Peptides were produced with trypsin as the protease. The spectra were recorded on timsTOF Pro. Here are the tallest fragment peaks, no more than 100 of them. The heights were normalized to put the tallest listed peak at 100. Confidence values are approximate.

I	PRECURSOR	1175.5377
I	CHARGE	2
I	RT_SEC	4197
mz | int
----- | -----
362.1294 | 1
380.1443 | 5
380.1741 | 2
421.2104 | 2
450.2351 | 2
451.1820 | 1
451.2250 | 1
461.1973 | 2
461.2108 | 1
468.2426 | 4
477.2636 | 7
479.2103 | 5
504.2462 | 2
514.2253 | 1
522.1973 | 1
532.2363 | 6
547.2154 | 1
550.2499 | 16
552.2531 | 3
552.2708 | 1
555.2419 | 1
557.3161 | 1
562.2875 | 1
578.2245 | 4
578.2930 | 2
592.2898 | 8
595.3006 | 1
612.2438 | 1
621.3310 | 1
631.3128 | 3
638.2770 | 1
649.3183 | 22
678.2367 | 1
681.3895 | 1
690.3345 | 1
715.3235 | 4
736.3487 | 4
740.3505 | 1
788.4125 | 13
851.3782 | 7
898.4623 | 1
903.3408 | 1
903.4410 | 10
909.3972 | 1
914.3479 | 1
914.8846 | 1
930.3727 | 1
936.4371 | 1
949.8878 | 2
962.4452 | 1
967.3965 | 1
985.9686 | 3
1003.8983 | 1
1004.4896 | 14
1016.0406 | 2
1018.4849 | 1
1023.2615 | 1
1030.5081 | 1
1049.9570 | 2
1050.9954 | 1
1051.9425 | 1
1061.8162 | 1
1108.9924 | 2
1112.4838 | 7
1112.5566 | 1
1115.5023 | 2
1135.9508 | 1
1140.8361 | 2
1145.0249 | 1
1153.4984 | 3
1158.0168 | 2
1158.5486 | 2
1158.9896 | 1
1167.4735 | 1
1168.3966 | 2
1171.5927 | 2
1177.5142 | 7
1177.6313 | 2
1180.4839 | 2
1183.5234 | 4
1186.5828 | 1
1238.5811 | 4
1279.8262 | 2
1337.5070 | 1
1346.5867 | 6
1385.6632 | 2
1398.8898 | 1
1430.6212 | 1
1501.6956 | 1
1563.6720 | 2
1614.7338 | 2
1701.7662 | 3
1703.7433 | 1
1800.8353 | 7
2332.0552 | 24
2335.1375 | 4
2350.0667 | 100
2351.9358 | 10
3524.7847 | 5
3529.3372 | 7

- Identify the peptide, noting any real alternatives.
  SYEVAVSDNFAYTDPVDGSVSK - near certain, 99%

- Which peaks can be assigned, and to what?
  {"y5": 477.2636, "y6": 592.2898, "y8": 788.4125, "y9": 903.4410, "y10": 1004.4896, "y12": 1238.5811, "y13": 1385.6632, "y15": 1614.7338, "y16": 1701.7662, "y17": 1800.8353, "y18++": 936.4371, "y19++": 985.9686, "b3": 380.1443, "b4": 479.2103, "b5": 550.2499, "b6": 649.3183, "b7": 736.3487, "b8": 851.3782, "b10": 1112.4838, "b11": 1183.5234, "b12": 1346.5867, "b3-H2O": 362.1294, "b4-H2O": 461.1973, "b5-H2O": 532.2363, "b6-H2O": 631.3128, "b13-NH3": 1430.6212, "p": 2350.0667, "int AYTD": 451.1820}